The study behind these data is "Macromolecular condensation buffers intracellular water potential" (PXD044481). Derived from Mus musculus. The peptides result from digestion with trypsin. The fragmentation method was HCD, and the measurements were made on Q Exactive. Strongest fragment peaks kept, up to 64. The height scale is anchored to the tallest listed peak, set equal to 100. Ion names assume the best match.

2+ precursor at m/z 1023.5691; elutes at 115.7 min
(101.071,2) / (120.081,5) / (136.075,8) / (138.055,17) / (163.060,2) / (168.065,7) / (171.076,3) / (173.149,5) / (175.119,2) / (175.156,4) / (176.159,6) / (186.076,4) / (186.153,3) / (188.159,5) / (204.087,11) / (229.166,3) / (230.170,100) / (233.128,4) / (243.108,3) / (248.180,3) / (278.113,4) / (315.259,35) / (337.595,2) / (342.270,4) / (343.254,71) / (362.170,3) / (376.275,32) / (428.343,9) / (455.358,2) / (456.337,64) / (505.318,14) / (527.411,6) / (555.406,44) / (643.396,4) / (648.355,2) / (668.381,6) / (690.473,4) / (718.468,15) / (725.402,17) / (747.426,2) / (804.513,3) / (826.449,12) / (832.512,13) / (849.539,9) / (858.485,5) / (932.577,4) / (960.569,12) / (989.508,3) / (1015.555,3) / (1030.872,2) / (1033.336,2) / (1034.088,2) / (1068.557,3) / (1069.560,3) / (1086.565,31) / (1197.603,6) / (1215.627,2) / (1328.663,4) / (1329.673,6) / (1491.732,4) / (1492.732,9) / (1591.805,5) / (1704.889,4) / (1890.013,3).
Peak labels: {"immonium Q": 101.07, "immonium Y": 136.08, "intact tag": 230.17, "int NQ": 243.11, "int YN": 278.11, "a1": 315.26, "b1": 343.25, "int PYT": 362.17, "y1": 376.28, "a2": 428.34, "b2": 456.34, "y2": 505.32, "a3": 527.41, "b3": 555.41, "y3": 668.38, "a4": 690.47, "b4": 718.47, "y4": 725.40, "a5": 804.51, "y5": 826.45, "b5": 832.51, "a6": 932.58, "b6": 960.57, "y6": 989.51, "y7-H2O": 1068.56, "y7-H2O+i": 1069.56, "y7": 1086.57, "y8-NH3": 1197.60, "y9": 1328.66, "y9+i": 1329.67, "y10": 1491.73}
Match: [TMT6plex]-IIVYNQPYTGYEK[TMT6plex]
Posterior probability: 99%
Also possible: none
Mods: a TMT 6/10/11-plex tag on the N-terminus and a TMT 6/10/11-plex tag on K13
Monoisotopic mass: 2045.1239 Da
Species: Mus musculus
Observed mass: 2045.124 Da
Stretches of unproven order: none